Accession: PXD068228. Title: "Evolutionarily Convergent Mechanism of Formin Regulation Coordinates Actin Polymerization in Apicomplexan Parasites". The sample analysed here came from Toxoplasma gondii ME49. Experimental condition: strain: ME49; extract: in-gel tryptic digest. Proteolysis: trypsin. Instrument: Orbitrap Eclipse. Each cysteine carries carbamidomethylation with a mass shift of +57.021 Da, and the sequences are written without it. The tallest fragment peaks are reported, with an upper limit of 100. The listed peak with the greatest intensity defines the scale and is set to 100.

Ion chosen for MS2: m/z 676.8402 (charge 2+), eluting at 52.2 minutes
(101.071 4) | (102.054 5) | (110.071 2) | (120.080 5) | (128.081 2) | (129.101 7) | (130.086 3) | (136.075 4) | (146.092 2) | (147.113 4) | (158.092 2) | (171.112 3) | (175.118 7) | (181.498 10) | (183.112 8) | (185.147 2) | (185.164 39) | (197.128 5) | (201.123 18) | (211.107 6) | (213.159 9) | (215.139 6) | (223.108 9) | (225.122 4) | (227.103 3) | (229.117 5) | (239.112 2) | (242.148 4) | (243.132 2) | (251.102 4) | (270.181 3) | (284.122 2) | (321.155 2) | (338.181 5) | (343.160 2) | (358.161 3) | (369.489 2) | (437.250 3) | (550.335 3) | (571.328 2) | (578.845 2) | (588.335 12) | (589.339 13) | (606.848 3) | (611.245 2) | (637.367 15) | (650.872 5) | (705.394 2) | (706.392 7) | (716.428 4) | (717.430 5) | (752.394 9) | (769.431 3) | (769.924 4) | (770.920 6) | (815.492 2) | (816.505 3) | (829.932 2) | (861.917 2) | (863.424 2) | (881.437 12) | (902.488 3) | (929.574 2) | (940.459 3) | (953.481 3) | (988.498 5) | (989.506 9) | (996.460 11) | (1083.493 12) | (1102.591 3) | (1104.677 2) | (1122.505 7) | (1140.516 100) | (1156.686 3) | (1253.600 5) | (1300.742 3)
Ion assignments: y1 +R (175.118); y2 +Y (338.181); y3 +V (437.250); y4 +L (550.335); y5 +S (637.367); y6 +D (752.394); y7 +E (881.437); y8 +D (996.460); y9 +S (1083.493); y10 +G (1140.516); y11 +I (1253.600); b2 +VI (213.159); b3 +G (270.181); y1-NH3 (158.092); y2-NH3 (321.155); y7-H2O (863.424); y10-H2O (1122.505); a2 (185.164); internal IG (171.112); internal SL-H2O (183.112); internal SL (201.123); Imm-E (102.054); Imm-Y (136.075)
ID: VIGSDEDSLVYR
Certainty: firm
Competing matches: none
Modifications: none
Molecular formula: C58H93N15O22
Neutral mass: 1351.666 Da